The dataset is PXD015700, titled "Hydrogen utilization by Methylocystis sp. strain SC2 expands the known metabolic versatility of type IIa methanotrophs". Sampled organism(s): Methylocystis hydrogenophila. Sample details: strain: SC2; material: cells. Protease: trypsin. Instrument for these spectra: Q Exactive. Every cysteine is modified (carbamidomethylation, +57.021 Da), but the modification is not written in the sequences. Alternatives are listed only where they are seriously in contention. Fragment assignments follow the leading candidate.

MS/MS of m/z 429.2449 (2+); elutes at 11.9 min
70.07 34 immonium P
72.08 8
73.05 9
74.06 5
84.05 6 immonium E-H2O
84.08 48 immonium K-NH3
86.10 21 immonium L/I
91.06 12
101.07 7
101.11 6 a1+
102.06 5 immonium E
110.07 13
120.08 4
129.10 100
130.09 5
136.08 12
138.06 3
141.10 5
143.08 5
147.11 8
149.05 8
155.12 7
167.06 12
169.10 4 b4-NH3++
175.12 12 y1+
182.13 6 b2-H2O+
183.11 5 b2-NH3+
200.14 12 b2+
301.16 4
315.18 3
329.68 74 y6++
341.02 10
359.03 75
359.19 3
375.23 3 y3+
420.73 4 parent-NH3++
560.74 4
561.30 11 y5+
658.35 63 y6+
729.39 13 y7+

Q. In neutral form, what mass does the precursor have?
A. Neutral mass = 2 × (m/z − 1.00728) = 856.475 Da.

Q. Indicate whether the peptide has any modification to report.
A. Modifications to report: none.

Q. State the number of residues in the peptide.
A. Residues: 8.

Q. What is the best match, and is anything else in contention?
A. KAPGESLR
Confidence: 99%
Alternatives: nothing close

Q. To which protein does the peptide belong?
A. Sulfate adenylyltransferase subunit 2 (cysD_1, A0A9W6GRD2, Methylocystis echinoides), residues 178 to 185 (other genes whose proteins hold it: 1).

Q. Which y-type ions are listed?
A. y1, y3, y5, y6 and y7.